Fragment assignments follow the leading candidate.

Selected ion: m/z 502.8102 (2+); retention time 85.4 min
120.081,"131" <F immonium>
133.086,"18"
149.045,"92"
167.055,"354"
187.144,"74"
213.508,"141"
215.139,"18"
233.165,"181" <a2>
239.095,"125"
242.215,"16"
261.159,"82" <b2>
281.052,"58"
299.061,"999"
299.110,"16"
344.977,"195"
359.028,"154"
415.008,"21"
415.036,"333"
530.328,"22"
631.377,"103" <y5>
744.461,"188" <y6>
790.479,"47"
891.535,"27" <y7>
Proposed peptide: LFIETLLR (0.90)
Chemical formula: C48H81N11O12
Calculated monoisotopic mass: 1003.6066 Da
Precursor mass error: -0.8 ppm
Backbone bonds with an ion: 3 of 7
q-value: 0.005
Protein: Kinetochore-associated protein 1 (Kntc1, Q8C3Y4)
Precursor neutral mass: 1003.606 Da

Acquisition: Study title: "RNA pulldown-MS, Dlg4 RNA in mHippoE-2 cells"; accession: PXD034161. Organism of origin: Mus musculus. Recorded for this sample: strain: mHippoE-2; material: hippocampal cell line lysate; extract: RNA pulldown, streptavidin-agarose, biotin elution. Digested with trypsin. Spectra were acquired on Q Exactive HF.